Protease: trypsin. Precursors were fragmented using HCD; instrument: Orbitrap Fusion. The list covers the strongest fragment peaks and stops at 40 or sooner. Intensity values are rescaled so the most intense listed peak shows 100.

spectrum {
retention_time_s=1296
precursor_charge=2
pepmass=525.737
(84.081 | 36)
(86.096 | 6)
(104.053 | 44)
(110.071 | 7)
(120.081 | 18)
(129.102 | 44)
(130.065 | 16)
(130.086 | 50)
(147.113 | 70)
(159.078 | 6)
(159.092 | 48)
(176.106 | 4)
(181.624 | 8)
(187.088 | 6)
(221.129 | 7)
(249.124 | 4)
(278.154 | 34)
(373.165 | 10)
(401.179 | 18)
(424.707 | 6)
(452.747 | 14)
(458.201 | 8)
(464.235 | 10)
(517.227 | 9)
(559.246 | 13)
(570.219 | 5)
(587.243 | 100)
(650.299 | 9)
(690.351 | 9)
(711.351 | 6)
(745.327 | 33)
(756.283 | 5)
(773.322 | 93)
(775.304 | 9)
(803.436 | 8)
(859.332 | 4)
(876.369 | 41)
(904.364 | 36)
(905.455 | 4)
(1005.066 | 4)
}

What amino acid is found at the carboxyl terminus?
That is lysine (K).

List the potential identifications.
- REDGEWMK: 99%

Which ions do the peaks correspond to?
147.113 y1, 278.154 y2, 464.235 y3, 650.299 y5, 401.179 b3, 458.201 b4, 587.243 b5, 773.322 b6, 904.364 b7, 129.102 y1-H2O, 130.086 y1-NH3, 570.219 b5-NH3, 559.246 a5, 745.327 a6, 876.369 a7, 517.227 parent-NH3(2+), 84.081 imm(K-NH3), 104.053 imm(M), 159.092 imm(W)

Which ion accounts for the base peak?
m/z 587.243 represents b5, namely the first 5 residues (REDGE), charge 1+.

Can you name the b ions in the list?
b3, b4, b5, b6 and b7.